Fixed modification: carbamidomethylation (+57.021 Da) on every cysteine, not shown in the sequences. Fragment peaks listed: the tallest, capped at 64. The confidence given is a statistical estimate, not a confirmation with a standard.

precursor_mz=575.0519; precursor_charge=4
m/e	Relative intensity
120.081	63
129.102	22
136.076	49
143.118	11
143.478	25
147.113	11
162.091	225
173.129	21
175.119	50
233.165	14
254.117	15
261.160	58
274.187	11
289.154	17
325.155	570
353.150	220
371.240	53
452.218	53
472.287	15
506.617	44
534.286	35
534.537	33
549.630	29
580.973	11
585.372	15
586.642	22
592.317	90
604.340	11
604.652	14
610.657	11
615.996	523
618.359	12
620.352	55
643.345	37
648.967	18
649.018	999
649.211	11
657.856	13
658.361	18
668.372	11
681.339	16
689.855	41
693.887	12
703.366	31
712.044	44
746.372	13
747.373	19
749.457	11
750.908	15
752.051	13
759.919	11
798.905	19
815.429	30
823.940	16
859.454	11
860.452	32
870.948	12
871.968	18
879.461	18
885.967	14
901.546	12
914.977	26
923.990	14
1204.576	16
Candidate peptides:
1. [Delta:H(2)C(2)]-YYVAQENFPFRDRIPSLR (confidence 0.85)
Calculated monoisotopic mass: 2296.1753 Da; Precursor error: +1.4 ppm; Intensity explained: 80%; Backbone bonds with an ion: 10 of 17; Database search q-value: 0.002; Protein match: Condensin complex subunit 1 (dpy-28, Q9U2M1); Location: 590-607; Protein's organism: Caenorhabditis elegans; Stretches of unproven order: N7-D12, P15-L17
Assignments: 120.081: F immonium, 136.076: Y immonium, 162.091: a1, 175.119: y1, 325.155: a2, 353.150: b2, 371.240: y6(2+), 452.218: b3, 472.287: y4, 506.617: y12(3+), 549.630: y13(3+), 585.372: y5, 592.317: y14(3+), 615.996: y15(3+), 620.352: y10-NH3(2+), 649.018: y16(3+), 693.887: y11-NH3(2+), 703.366: y17(3+), 750.908: y12-NH3(2+), 815.429: y13-NH3(2+), 823.940: y13(2+), 879.461: y14-NH3(2+), 914.977: y15-NH3(2+)

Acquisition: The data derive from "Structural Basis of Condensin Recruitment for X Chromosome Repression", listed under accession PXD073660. Species of origin: Caenorhabditis elegans. Experimental condition: treatment: BS3 cross-linking; dose: 0.5 mM BS3; extract: in-gel trypsin digest of cross-linked bands. Digestion enzyme: trypsin. Analysis was carried out on Orbitrap Ascend.